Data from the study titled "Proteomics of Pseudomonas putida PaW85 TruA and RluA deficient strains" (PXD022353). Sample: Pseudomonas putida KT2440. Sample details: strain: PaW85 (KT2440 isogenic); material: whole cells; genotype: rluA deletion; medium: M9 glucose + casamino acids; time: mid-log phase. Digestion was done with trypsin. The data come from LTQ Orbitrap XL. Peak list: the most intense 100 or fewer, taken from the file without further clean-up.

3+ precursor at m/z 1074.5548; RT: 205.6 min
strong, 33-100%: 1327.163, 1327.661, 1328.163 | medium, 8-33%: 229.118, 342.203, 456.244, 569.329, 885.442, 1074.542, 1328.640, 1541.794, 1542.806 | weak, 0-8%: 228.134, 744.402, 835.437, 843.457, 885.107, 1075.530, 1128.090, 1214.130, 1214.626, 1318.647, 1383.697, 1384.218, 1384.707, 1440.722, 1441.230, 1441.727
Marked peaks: {"744.402": "y7", "843.457": "y8", "1541.794": "y15", "835.437": "y16 2+", "1128.090": "y22 2+", "1214.130": "y24 2+", "1327.163": "y26 2+", "1383.697": "y27 2+", "1440.722": "y28 2+", "229.118": "b2", "342.203": "b3", "456.244": "b4", "569.329": "b5", "1318.647": "y26-NH3 2+", "228.134": "internal-LN", "1214.626": "y24 2+ isotope", "1327.661": "y26 2+ isotope", "1328.163": "y26 2+ 2nd isotope", "1441.230": "y28 2+ isotope", "1441.727": "y28 2+ 2nd isotope", "1542.806": "y15 isotope"}
Assignment: DLLNLPEGDQGVGMIKPSGSEQIVGLVQGDR, 0.90
Mods: none | Chemical formula: C137H229N39O48S | Explained intensity: 87% | Cleavages seen: 10 of 30 | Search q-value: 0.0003 | From protein: Sulfatase N-terminal domain-containing protein (PP_1838, Q88LT9) | Position in protein: 593-623 | Precursor neutral mass: 3220.643 Da | Stretches of unproven order: D1-L2, P6-E7, G8-D9, Q10-I15, P17-I23, G25-R31